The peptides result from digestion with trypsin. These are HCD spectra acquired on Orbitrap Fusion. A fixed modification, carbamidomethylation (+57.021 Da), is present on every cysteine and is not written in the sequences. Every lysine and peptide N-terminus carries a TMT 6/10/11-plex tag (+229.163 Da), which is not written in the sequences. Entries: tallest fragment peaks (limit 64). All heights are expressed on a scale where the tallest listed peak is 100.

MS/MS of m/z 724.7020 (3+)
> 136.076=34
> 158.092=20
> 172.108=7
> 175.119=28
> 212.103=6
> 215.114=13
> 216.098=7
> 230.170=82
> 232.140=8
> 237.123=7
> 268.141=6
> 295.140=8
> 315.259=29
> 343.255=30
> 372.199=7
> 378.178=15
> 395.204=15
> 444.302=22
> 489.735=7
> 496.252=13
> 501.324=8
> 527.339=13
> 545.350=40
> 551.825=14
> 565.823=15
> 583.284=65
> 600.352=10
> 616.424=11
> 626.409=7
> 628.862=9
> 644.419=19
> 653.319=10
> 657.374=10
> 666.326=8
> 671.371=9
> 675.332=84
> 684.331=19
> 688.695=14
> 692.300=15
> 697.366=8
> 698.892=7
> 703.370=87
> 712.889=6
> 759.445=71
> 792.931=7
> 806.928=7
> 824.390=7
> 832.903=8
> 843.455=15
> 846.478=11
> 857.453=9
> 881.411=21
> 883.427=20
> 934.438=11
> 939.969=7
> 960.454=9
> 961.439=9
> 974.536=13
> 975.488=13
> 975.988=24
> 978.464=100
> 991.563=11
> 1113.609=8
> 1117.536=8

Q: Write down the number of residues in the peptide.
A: 18 residues long.

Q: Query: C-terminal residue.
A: Arginine, symbol R.

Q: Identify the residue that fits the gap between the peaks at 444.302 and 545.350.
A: Gap of 101.048 observed, consistent with residue mass 101.048 for threonine (T).

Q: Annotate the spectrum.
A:
175.119 y1 +R
232.140 y2 +G
395.204 y3 +Y
496.252 y4 +T
583.284 y5 +S
684.331 y6 +T
343.255 b1 +L
444.302 b2 +T
545.350 b3 +T
644.419 b4 +V
759.445 b5 +D
846.478 b6 +S
974.536 b7 +Q
565.823 b8^2 +R
671.371 b11^2 +PGG
158.092 y1-17
215.114 y2-17
378.178 y3-17
666.326 y6-18
824.390 y8-64
881.411 y9-64
978.464 y10-64
527.339 b3-18
626.409 b4-18
1113.609 b8-17
315.259 a1
616.424 a4
703.370 parent-64^3
212.103 internal PGG
216.098 internal SQ
372.199 internal SQR
136.076 immonium Y
230.170 tag ion

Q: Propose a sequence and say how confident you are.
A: LTTVDSQRPGGM[+15.9949]TSTYGR
P(correct): 99%

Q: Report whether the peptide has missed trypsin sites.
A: No missed sites.

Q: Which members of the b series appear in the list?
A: b1, b2, b3, b4, b5, b6, b7, b8 and b11.

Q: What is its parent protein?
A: Transcription elongation factor SPT5 (Supt5h, A0A8I5ZR84), residues 825 to 842; the same sequence is also encoded elsewhere (other genes: 1).

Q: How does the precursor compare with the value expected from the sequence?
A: Compared with the calculated m/z (724.7021), the error amounts to -0.1 ppm.